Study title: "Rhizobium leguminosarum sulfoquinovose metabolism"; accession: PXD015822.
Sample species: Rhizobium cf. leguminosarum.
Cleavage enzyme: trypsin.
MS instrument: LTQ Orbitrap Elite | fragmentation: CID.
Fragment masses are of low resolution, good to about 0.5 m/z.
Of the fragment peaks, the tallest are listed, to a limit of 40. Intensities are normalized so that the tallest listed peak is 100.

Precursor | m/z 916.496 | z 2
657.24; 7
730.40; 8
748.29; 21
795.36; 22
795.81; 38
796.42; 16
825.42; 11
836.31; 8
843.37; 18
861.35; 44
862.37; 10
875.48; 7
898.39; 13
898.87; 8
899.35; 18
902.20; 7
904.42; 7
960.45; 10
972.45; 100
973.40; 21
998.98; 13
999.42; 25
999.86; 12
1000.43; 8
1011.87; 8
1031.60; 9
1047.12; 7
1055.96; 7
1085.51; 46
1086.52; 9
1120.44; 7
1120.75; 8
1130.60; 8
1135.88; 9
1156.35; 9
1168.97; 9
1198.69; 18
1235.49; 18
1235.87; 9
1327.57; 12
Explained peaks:
mz,ion
843.37,y7-H2O
861.35,y7
862.37,y7 iso1
960.45,y8
1031.60,y9
1130.60,y10
Candidates:
1. LTVSATEVAVEIINMNK, fairly high
Modified residues: none | Molecular formula: C79H138N20O27S | Calculated monoisotopic mass: 1830.9761 Da | Explained intensity: 15% | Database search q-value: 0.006 | Neutral mass: 1830.977 Da | Stretches of unproven order: L1-E7, E11-K17